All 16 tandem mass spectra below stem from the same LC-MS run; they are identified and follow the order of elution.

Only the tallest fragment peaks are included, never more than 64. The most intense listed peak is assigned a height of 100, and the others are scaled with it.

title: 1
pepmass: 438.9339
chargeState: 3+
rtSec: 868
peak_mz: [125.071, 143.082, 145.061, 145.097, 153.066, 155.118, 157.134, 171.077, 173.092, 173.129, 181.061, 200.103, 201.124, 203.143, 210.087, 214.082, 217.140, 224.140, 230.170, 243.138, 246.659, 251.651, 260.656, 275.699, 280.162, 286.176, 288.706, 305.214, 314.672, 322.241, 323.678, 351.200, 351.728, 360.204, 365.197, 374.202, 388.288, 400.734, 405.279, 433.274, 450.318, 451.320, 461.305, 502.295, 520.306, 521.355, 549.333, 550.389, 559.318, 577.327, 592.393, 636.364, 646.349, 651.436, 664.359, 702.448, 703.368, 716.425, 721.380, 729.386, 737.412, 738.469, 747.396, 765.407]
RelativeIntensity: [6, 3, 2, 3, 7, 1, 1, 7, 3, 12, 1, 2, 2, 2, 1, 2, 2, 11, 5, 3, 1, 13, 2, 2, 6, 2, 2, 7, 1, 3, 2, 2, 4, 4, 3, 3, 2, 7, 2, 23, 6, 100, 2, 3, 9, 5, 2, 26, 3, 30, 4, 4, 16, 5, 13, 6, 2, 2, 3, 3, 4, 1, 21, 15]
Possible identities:
#1 [TMTpro]-QSGSTVK[TMTpro] (0.99)
Precursor error: -0.1 ppm; Bonds covered: 6 of 6; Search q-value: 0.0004; Termini: one end was not made by the enzyme
Annotation: 145.06: int SG | 173.13: int TV-CO | 201.12: int TV | 275.70: y(2)++ | 305.21: tag ion | 405.28: a(1) | 433.27: b(1) | 451.32: y(1) | 502.30: b(2)-H2O | 520.31: b(2) | 549.33: a(3) | 550.39: y(2) | 559.32: b(3)-H2O | 577.33: b(3) | 636.36: a(4) | 646.35: b(4)-H2O | 651.44: y(3) | 664.36: b(4) | 737.41: a(5) | 738.47: y(4) | 747.40: b(5)-H2O | 765.41: b(5)

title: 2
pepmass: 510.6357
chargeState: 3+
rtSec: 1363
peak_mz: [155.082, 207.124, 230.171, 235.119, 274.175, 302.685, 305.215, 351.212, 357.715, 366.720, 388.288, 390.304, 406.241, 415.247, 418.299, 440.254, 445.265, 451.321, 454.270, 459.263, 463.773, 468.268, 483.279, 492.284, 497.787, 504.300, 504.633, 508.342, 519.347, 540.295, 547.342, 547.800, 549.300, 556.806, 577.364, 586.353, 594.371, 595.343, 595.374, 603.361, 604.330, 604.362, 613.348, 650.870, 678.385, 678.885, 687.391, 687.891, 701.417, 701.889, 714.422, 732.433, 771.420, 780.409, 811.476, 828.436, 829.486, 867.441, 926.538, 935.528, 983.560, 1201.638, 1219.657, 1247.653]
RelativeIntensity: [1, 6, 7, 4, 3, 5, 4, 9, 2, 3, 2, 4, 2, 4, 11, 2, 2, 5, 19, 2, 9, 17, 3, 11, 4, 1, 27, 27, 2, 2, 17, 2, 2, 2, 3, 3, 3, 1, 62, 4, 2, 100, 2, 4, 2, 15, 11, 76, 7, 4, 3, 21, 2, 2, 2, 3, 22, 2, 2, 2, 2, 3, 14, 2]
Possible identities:
#1 [TMTpro]-LEGPPHSGK[TMTpro] (0.99)
Precursor error: -0.4 ppm; Bonds covered: 8 of 8; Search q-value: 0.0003; Termini: one end was not made by the enzyme
Annotation: 155.08: int GP | 207.12: int PH-CO | 235.12: int PH | 305.22: tag ion | 357.72: y(4)-H2O++ | 366.72: y(4)++ | 390.30: a(1) | 406.24: y(5)-H2O++ | 415.25: y(5)++ | 418.30: b(1) | 451.32: y(1) | 459.26: b(6)-H2O++ | 463.77: y(6)++ | 468.27: b(6)++ | 483.28: y(7)-H2O++ | 492.28: y(7)++ | 504.63: parent-H2O+++ | 508.34: y(2) | 519.35: a(2) | 540.30: b(8)++ | 547.34: b(2) | 547.80: y(8)-H2O++ | 556.81: y(8)++ | 577.36: y(3)-H2O | 586.35: b(3)-H2O | 595.37: y(3) | 604.36: b(3) | 701.42: b(4) | 714.42: y(4)-H2O | 732.43: y(4) | 811.48: y(5)-H2O | 829.49: y(5) | 926.54: y(6) | 935.53: b(6) | 983.56: y(7)

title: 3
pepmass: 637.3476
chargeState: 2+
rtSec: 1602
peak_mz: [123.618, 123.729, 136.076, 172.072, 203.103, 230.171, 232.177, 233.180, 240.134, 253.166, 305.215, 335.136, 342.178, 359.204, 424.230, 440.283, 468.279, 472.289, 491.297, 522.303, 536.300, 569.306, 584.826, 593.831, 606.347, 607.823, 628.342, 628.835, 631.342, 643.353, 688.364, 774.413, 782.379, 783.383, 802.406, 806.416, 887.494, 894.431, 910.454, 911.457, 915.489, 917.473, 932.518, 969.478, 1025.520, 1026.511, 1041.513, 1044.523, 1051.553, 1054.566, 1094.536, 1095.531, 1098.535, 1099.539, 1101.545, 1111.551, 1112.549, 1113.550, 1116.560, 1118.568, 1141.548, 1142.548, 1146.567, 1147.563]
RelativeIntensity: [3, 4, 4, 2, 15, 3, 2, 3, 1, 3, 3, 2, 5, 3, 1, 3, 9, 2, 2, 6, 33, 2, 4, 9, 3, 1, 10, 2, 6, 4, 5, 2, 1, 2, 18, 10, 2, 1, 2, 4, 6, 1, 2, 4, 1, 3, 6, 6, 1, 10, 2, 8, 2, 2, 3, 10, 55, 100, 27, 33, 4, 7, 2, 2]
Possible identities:
#1 [TMTpro]-YYGNIRPS (0.99)
Precursor error: +1.5 ppm; Bonds covered: 7 of 7; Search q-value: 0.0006; Termini: one end was not made by the enzyme
Annotation: 136.08: Y immonium | 203.10: y(2) | 305.22: tag ion | 335.14: int YGN | 342.18: y(3)-NH3 | 359.20: y(3) | 440.28: a(1) | 468.28: b(1) | 472.29: y(4) | 536.30: b(6)++ | 569.31: y(5)-NH3 | 584.83: b(7)++ | 628.34: parent-H2O++ | 628.84: parent-NH3++ | 631.34: b(2) | 643.35: y(6) | 688.36: b(3) | 774.41: a(4) | 802.41: b(4) | 806.42: y(7) | 887.49: a(5) | 915.49: b(5) | 1054.57: b(6)-NH3

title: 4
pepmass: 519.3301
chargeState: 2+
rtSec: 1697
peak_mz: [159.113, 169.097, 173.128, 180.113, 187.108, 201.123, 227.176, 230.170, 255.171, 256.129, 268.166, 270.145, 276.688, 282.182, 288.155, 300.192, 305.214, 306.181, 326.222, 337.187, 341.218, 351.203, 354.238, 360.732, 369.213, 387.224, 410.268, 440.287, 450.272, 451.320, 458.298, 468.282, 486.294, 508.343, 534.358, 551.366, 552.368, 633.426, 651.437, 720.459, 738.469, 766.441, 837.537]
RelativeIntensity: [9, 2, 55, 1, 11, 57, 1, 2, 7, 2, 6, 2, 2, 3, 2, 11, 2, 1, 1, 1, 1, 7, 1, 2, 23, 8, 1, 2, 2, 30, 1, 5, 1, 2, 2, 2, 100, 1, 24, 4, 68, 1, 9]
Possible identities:
#1 SLVSVTK[TMTpro] (0.98)
Precursor error: +0.3 ppm; Bonds covered: 5 of 6; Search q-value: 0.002
Annotation: 159.11: int VS-CO | 169.10: int VS-H2O | 173.13: a(2) | 187.11: int VS | 201.12: b(2) | 270.15: int SVT-H2O | 282.18: b(3)-H2O | 288.16: int SVT | 300.19: b(3) | 305.21: tag ion | 360.73: y(4)-H2O++ | 369.21: b(4)-H2O | 387.22: b(4) | 410.27: y(5)-H2O++ | 451.32: y(1) | 458.30: a(5) | 468.28: b(5)-H2O | 486.29: b(5) | 534.36: y(2)-H2O | 552.37: y(2) | 633.43: y(3)-H2O | 651.44: y(3) | 720.46: y(4)-H2O | 738.47: y(4) | 837.54: y(5)

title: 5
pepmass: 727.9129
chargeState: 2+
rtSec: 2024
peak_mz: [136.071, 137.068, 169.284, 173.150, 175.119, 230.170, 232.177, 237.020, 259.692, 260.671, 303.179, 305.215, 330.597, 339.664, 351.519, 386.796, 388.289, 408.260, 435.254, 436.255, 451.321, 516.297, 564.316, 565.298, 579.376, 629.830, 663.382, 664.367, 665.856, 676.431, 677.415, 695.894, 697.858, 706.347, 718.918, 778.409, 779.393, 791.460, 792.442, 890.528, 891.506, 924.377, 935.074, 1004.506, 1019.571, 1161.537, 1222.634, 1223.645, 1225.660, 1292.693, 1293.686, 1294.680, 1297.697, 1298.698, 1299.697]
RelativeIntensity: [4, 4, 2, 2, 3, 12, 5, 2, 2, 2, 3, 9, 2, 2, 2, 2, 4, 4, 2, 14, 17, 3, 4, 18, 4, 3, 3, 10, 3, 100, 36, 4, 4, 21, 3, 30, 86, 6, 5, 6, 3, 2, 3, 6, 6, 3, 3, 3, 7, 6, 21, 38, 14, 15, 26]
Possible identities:
#1 [TMTpro]-MQ[Deamidated]VDPQK[TMTpro] (0.99)
Precursor error: +1.1 ppm; Bonds covered: 6 of 6; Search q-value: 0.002
Annotation: 305.22: tag ion | 408.26: a(1) | 436.26: b(1) | 451.32: y(1) | 565.30: b(2) | 579.38: y(2) | 664.37: b(3) | 676.43: y(3) | 779.39: b(4) | 791.46: y(4) | 890.53: y(5) | 1004.51: b(6) | 1019.57: y(6)

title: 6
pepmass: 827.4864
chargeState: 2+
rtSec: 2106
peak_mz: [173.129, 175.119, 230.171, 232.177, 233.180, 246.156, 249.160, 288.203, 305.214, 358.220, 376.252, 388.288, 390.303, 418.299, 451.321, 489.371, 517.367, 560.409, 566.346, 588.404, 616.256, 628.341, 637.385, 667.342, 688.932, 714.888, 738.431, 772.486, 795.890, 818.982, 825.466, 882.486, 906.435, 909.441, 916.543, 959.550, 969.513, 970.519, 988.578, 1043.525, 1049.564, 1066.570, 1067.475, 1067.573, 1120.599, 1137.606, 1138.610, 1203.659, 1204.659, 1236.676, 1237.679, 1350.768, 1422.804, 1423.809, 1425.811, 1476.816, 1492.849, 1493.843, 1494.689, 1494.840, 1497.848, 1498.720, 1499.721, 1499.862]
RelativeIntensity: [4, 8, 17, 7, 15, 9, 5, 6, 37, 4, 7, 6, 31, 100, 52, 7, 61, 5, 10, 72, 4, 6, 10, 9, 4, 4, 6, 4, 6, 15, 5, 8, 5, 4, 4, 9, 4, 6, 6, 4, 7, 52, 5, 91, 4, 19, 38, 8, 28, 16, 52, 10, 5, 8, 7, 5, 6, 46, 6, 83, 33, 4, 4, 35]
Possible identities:
#1 [TMTpro]-IVAPSGSTADK[TMTpro] (0.99)
Precursor error: -0.7 ppm; Bonds covered: 10 of 10; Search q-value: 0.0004; Termini: one end was not made by the enzyme
Annotation: 305.21: tag ion | 390.30: a(1) | 418.30: b(1) | 451.32: y(1) | 489.37: a(2) | 517.37: b(2) | 560.41: a(3) | 566.35: y(2) | 588.40: b(3) | 637.39: y(3) | 738.43: y(4) | 772.49: b(5) | 818.98: parent-NH3++ | 825.47: y(5) | 882.49: y(6) | 916.54: b(7) | 969.51: y(7) | 1066.57: y(8) | 1137.61: y(9) | 1203.66: b(10) | 1236.68: y(10)

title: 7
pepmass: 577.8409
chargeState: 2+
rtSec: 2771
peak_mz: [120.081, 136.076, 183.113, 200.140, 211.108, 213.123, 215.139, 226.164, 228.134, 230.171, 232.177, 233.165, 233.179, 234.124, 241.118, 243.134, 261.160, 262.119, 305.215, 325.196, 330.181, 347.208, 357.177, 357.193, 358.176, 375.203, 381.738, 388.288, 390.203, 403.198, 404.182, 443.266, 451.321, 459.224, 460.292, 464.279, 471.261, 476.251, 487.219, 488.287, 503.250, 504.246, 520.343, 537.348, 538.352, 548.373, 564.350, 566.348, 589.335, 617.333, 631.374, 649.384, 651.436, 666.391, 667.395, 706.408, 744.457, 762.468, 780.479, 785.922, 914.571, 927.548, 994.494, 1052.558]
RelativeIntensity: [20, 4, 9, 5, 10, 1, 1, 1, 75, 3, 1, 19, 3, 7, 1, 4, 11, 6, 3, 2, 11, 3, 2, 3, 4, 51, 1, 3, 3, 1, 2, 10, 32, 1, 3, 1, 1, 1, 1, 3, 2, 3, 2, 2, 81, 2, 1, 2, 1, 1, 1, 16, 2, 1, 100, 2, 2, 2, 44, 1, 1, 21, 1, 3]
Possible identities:
#1 LNFLESK[TMTpro] (0.98)
Precursor error: +0.4 ppm; Bonds covered: 5 of 6; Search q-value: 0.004
Annotation: 120.08: F immonium | 200.14: a(2) | 211.11: b(2)-NH3 | 215.14: int LE-CO | 228.13: b(2) | 233.17: int FL-CO | 234.12: int NF-CO | 243.13: int LE | 261.16: int FL | 262.12: int NF | 305.22: tag ion | 347.21: a(3) | 357.19: b(3)-H2O | 358.18: b(3)-NH3 | 375.20: b(3) | 381.74: y(4)-H2O++ | 390.20: int FLE | 451.32: y(1) | 460.29: a(4) | 464.28: y(5)++ | 471.26: b(4)-NH3 | 488.29: b(4) | 504.25: int NFLE | 520.34: y(2)-H2O | 538.35: y(2) | 589.34: a(5) | 617.33: b(5) | 649.38: y(3)-H2O | 667.40: y(3) | 762.47: y(4)-H2O | 780.48: y(4) | 927.55: y(5)

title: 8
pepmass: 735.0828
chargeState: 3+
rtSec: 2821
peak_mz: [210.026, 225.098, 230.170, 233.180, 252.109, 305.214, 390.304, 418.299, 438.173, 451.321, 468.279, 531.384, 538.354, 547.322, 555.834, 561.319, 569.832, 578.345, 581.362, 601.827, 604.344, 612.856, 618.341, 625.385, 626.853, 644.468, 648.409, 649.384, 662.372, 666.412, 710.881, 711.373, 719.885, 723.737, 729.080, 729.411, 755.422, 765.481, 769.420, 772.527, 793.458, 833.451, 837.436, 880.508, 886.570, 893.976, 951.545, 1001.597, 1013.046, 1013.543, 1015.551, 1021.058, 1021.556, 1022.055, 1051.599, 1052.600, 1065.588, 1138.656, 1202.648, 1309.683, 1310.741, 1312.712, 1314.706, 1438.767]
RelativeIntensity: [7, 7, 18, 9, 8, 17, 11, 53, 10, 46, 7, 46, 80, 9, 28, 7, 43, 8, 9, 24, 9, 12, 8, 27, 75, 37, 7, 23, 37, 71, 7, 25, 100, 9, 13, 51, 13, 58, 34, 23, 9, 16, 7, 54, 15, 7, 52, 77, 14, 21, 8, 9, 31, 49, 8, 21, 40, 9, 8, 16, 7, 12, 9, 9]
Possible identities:
#1 [TMTpro]-LLLQNDHNADVQSK[TMTpro] (0.99)
Precursor error: +0.5 ppm; Bonds covered: 13 of 13; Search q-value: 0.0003; Termini: one end was not made by the enzyme
Annotation: 252.11: int HN | 305.21: tag ion | 390.30: a(1) | 418.30: b(1) | 438.17: int DHNA | 451.32: y(1) | 531.38: b(2) | 538.35: y(2) | 561.32: b(7)-NH3++ | 569.83: b(7)++ | 601.83: y(8)++ | 618.34: b(8)-NH3++ | 626.85: b(8)++ | 644.47: b(3) | 649.38: y(3)-NH3 | 662.37: b(9)++ | 666.41: y(3) | 710.88: b(10)-H2O++ | 711.37: b(10)-NH3++ | 719.89: b(10)++ | 729.08: parent-H2O+++ | 729.41: parent-NH3+++ | 765.48: y(4) | 769.42: b(11)++ | 772.53: b(4) | 833.45: b(12)++ | 880.51: y(5) | 886.57: b(5) | 951.55: y(6) | 1001.60: b(6) | 1065.59: y(7) | 1138.66: b(7) | 1202.65: y(8) | 1438.77: b(10)

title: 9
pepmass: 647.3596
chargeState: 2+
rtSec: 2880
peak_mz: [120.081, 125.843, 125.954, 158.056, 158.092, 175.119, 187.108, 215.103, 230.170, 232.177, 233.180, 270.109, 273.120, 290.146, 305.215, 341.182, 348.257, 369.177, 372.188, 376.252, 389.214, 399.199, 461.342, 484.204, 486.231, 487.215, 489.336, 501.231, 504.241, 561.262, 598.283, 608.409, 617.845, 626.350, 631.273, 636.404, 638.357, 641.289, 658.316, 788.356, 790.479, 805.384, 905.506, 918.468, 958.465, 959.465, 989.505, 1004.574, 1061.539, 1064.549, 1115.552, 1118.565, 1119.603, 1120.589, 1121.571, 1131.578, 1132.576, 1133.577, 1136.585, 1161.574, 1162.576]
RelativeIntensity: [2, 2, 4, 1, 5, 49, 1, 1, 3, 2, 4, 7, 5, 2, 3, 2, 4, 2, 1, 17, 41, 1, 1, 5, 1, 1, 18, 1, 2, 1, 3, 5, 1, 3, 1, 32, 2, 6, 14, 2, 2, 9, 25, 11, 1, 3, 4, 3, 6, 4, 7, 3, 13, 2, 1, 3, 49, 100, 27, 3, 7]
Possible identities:
#1 [TMTpro]-ALFPGDVDR (0.99)
Precursor error: -0.2 ppm; Bonds covered: 8 of 8; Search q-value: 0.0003; Termini: one end was not made by the enzyme
Annotation: 120.08: F immonium | 158.09: y(1)-NH3 | 175.12: y(1) | 187.11: int DV-CO | 215.10: int DV | 270.11: int PGD | 273.12: y(2)-NH3 | 290.15: y(2) | 305.22: tag ion | 348.26: a(1) | 369.18: int PGDV | 372.19: y(3)-NH3 | 376.25: b(1) | 389.21: y(3) | 461.34: a(2) | 484.20: int PGDVD | 486.23: y(4)-H2O | 487.22: y(4)-NH3 | 489.34: b(2) | 504.24: y(4) | 561.26: y(5) | 608.41: a(3) | 636.40: b(3) | 638.36: parent-H2O++ | 641.29: y(6)-NH3 | 658.32: y(6) | 788.36: y(7)-NH3 | 790.48: b(5) | 805.38: y(7) | 905.51: b(6) | 918.47: y(8) | 1004.57: b(7) | 1119.60: b(8)

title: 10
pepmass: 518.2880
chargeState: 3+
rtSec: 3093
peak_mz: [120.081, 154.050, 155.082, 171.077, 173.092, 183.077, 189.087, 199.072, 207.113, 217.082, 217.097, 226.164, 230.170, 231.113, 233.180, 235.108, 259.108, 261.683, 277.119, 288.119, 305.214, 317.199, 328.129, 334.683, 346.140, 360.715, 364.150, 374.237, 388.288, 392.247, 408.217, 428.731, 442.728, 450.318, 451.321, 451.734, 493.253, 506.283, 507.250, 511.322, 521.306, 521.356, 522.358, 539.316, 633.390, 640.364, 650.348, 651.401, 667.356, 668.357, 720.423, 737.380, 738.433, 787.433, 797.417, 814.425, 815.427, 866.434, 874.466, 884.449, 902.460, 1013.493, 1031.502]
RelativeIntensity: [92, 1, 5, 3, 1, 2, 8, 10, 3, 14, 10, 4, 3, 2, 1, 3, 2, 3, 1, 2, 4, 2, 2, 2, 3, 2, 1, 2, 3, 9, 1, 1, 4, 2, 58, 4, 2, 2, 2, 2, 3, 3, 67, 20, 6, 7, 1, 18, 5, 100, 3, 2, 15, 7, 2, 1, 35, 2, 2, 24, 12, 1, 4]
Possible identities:
#1 [TMTpro]-SFEFSEAK[TMTpro] (0.99)
Precursor error: -0.5 ppm; Bonds covered: 7 of 7; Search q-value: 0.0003; Termini: one end was not made by the enzyme
Annotation: 120.08: F immonium | 189.09: int SE-CO | 199.07: int SE-H2O | 207.11: int FS-CO | 217.08: int SE | 217.10: int FS-H2O | 226.16: y(1)++ | 235.11: int FS | 259.11: int FE-H2O | 261.68: y(2)++ | 277.12: int FE | 288.12: int SEA | 305.21: tag ion | 317.20: y(3)-H2O++ | 346.14: int EFS-H2O | 360.72: y(4)-H2O++ | 364.15: int EFS | 392.25: b(1) | 451.32: y(1) | 511.32: a(2) | 521.31: b(2)-H2O | 522.36: y(2) | 539.32: b(2) | 633.39: y(3)-H2O | 640.36: a(3) | 650.35: b(3)-H2O | 651.40: y(3) | 668.36: b(3) | 720.42: y(4)-H2O | 738.43: y(4) | 787.43: a(4) | 797.42: b(4)-H2O | 815.43: b(4) | 874.47: a(5) | 884.45: b(5)-H2O | 902.46: b(5) | 1013.49: b(6)-H2O | 1031.50: b(6)

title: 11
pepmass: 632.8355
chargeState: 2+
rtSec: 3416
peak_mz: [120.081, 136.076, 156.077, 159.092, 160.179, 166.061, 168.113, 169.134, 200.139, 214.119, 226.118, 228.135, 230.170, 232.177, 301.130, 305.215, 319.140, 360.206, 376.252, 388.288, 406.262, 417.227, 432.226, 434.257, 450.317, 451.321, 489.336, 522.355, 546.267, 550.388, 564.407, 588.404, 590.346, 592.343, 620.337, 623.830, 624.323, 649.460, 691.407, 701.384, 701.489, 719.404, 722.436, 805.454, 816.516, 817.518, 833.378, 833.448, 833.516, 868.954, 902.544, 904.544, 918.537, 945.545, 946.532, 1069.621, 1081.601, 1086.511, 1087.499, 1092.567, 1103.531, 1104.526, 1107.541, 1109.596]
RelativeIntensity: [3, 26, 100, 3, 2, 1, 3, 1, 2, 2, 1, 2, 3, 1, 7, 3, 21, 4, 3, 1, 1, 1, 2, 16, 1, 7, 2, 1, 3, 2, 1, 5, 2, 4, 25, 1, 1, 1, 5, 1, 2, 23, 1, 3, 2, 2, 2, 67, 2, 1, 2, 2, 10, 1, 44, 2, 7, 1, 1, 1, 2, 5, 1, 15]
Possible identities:
#1 [TMTpro]-EWVNLYH (0.99)
Precursor error: -0.6 ppm; Bonds covered: 6 of 6; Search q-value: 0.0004; Termini: one end was not made by the enzyme
Annotation: 136.08: Y immonium | 156.08: y(1) | 159.09: W immonium | 200.14: int NL-CO | 214.12: int VN | 228.14: int NL | 301.13: y(2)-H2O | 305.22: tag ion | 319.14: y(2) | 406.26: a(1) | 432.23: y(3) | 434.26: b(1) | 546.27: y(4) | 592.34: a(2) | 620.34: b(2) | 623.83: parent-H2O++ | 624.32: parent-NH3++ | 691.41: a(3) | 719.40: b(3) | 805.45: a(4) | 833.45: b(4) | 918.54: a(5) | 946.53: b(5) | 1081.60: a(6) | 1092.57: b(6)-NH3 | 1109.60: b(6)

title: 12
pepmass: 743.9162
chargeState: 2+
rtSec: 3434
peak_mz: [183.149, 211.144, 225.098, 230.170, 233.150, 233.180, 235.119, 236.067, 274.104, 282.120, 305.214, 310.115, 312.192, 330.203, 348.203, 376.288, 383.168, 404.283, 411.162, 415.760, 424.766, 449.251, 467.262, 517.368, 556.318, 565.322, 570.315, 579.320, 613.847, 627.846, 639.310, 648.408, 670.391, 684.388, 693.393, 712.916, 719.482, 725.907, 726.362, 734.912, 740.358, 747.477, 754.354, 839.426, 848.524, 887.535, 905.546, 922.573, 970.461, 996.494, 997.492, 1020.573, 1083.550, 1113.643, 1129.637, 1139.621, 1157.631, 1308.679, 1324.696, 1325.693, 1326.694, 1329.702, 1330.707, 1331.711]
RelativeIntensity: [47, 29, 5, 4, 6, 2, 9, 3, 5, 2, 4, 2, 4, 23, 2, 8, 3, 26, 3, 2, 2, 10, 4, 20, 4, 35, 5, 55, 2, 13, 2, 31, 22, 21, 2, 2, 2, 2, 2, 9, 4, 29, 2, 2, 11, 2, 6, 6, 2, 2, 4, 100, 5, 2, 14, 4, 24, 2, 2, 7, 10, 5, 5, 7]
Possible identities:
#1 [TMTpro]-VIMVTGDHPIT (0.99)
Precursor error: -0.5 ppm; Bonds covered: 10 of 10; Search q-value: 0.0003; Termini: one end was not made by the enzyme
Annotation: 183.15: int PI-CO | 211.14: int PI | 233.15: y(2) | 235.12: int HP | 274.10: int TGD | 305.21: tag ion | 310.12: int GDH | 312.19: y(3)-H2O | 330.20: y(3) | 348.20: int HPI | 376.29: a(1) | 404.28: b(1) | 411.16: int TGDH | 449.25: y(4)-H2O | 467.26: y(4) | 517.37: b(2) | 570.32: b(8)-H2O++ | 579.32: b(8)++ | 627.85: b(9)++ | 639.31: y(6) | 648.41: b(3) | 684.39: b(10)++ | 719.48: a(4) | 734.91: parent-H2O++ | 740.36: y(7) | 747.48: b(4) | 839.43: y(8) | 848.52: b(5) | 887.54: b(6)-H2O | 905.55: b(6) | 970.46: y(9) | 1020.57: b(7) | 1083.55: y(10) | 1129.64: a(8) | 1139.62: b(8)-H2O | 1157.63: b(8)

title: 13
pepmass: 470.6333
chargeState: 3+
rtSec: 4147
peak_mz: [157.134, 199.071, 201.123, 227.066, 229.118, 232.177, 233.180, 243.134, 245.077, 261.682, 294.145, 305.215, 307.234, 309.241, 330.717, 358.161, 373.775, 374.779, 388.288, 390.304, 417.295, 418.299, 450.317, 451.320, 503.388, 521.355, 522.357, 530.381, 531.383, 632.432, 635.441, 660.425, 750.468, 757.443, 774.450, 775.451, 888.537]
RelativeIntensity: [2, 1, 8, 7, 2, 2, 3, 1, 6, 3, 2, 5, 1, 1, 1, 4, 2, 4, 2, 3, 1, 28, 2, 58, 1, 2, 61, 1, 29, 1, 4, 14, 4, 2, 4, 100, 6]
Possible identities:
#1 [TMTpro]-LIEDLAK[TMTpro] (0.99)
Precursor error: -0.4 ppm; Bonds covered: 6 of 6; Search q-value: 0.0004
Annotation: 201.12: int DL-CO | 227.07: int ED-H2O | 229.12: int DL | 243.13: int IE | 245.08: int ED | 261.68: y(2)++ | 305.22: tag ion | 358.16: int IED | 390.30: a(1) | 418.30: b(1) | 451.32: y(1) | 503.39: a(2) | 522.36: y(2) | 531.38: b(2) | 632.43: a(3) | 635.44: y(3) | 660.43: b(3) | 750.47: y(4) | 757.44: b(4)-H2O | 775.45: b(4) | 888.54: b(5)

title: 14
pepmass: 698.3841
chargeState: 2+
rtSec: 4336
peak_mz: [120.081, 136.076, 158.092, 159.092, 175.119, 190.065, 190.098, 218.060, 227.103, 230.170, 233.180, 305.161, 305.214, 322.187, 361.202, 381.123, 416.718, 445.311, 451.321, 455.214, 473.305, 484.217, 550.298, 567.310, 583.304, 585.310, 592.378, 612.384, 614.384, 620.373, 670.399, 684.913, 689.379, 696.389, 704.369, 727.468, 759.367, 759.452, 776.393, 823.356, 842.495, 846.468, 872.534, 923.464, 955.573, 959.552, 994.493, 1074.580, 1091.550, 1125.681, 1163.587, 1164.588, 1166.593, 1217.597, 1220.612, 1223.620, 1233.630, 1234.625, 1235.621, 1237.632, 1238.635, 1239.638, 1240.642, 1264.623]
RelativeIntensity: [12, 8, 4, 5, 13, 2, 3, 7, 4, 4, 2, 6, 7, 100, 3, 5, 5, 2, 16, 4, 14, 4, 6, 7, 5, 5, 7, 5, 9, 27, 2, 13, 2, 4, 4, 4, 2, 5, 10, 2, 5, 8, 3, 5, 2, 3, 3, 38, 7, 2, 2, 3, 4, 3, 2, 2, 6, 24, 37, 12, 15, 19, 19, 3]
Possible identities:
#1 [TMTpro]-PAFPELDFR (0.99)
Precursor error: +1.3 ppm; Bonds covered: 7 of 8; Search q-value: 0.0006
Annotation: 120.08: F immonium | 158.09: y(1)-NH3 | 175.12: y(1) | 227.10: int PE | 305.16: y(2)-NH3 | 305.21: tag ion | 322.19: y(2) | 445.31: a(2) | 455.21: int PELD | 473.31: b(2) | 550.30: y(4) | 592.38: a(3) | 620.37: b(3) | 689.38: parent-H2O++ | 759.37: y(6)-NH3 | 776.39: y(6) | 846.47: b(5) | 923.46: y(7) | 959.55: b(6) | 994.49: y(8) | 1074.58: b(7)

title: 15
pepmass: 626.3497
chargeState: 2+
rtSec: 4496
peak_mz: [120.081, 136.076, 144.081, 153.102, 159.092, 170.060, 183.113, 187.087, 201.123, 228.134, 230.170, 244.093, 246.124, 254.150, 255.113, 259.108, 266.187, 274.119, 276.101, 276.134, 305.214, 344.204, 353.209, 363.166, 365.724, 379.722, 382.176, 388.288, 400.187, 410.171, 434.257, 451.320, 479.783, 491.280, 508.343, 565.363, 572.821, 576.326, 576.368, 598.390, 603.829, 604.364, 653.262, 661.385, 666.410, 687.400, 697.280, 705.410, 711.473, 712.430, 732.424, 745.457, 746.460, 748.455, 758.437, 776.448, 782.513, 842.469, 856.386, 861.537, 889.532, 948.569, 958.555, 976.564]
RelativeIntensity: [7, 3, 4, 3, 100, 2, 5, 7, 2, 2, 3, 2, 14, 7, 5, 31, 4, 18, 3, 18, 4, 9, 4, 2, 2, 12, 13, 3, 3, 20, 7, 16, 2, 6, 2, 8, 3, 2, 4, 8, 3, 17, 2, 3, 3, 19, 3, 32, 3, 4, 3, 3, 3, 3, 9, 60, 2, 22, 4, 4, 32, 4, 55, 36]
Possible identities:
#1 [TMTpro]-EGLTALSWA (0.99)
Precursor error: +1.4 ppm; Bonds covered: 7 of 8; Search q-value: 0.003; Termini: one end was not made by the enzyme
Annotation: 159.09: W immonium | 183.11: int LS-H2O | 201.12: int LS | 246.12: int SW-CO | 274.12: int SW | 276.13: y(2) | 305.21: tag ion | 363.17: y(3) | 434.26: b(1) | 491.28: b(2) | 576.37: a(3) | 604.36: b(3) | 687.40: b(4)-H2O | 705.41: b(4) | 748.46: a(5) | 758.44: b(5)-H2O | 776.45: b(5) | 861.54: a(6) | 889.53: b(6) | 948.57: a(7) | 958.56: b(7)-H2O | 976.56: b(7)

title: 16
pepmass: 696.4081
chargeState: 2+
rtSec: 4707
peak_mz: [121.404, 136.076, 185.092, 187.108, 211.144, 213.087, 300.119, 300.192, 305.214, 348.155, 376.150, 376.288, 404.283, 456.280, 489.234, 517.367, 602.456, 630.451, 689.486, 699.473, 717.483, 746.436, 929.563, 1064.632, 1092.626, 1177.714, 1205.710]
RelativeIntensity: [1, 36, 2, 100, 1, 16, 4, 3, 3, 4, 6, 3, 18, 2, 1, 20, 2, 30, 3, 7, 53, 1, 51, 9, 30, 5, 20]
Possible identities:
#1 [TMTpro]-VLLSPDYLPA (0.99)
Precursor error: -1.2 ppm; Bonds covered: 7 of 9; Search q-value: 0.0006; Termini: one end was not made by the enzyme
Annotation: 136.08: Y immonium | 185.09: int SP | 187.11: y(2) | 211.14: int LP | 213.09: int PD | 300.12: int SPD | 300.19: y(3) | 305.21: tag ion | 376.15: int PDY | 376.29: a(1) | 404.28: b(1) | 489.23: int PDYL | 517.37: b(2) | 602.46: a(3) | 630.45: b(3) | 689.49: a(4) | 699.47: b(4)-H2O | 717.48: b(4) | 929.56: b(6) | 1064.63: a(7) | 1092.63: b(7) | 1177.71: a(8) | 1205.71: b(8)

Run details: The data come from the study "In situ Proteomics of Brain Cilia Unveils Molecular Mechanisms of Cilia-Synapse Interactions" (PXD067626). Sample organism: Mus musculus. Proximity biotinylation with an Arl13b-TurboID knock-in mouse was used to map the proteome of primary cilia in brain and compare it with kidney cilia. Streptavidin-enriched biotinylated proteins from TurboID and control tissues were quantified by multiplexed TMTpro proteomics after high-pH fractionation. Sample conditions: extract: streptavidin-enriched biotinylated proteins; fraction: fraction 6. The digest was prepared with trypsin. Fragmentation by HCD.